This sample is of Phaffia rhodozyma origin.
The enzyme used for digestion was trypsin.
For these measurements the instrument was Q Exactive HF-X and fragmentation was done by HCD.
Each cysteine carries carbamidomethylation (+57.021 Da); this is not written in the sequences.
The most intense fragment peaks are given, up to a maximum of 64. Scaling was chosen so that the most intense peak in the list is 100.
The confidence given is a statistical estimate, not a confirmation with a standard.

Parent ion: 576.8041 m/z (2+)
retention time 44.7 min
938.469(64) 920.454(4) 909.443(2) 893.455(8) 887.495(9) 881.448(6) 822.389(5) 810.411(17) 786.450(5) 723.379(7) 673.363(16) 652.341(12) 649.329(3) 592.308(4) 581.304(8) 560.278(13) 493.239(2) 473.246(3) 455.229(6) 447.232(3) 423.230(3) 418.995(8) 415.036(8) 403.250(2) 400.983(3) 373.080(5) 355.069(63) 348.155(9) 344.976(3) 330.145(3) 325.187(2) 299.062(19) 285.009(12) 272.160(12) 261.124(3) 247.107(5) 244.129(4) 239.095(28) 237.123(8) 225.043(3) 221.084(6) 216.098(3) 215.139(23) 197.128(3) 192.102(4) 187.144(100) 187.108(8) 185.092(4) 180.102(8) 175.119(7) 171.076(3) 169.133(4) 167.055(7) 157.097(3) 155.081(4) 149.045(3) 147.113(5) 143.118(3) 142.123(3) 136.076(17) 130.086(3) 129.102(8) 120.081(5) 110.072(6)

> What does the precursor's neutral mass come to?
From (m/z − 1.00728) × 2 we get 1151.594 Da.

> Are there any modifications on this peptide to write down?
Modifications to report: none.

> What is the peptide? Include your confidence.
TIGASAASATFR
Match confidence: 99%

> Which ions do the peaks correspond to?
187.144  a2
938.469  y10
215.139  b2
810.411  y8
272.160  b3
652.341  y6
581.304  y5
723.379  y7
175.119  y1
881.448  y9
120.081  imm F
920.454  y10-H2O
423.230  y3
197.128  b2-H2O
216.098  int GAS
325.187  b4-H2O

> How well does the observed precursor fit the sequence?
The error is +0.1 ppm relative to the theoretical m/z of 576.8040.

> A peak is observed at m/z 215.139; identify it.
Peak at m/z 215.139, assigned b2: the first 2 residues (TI), charge 1+.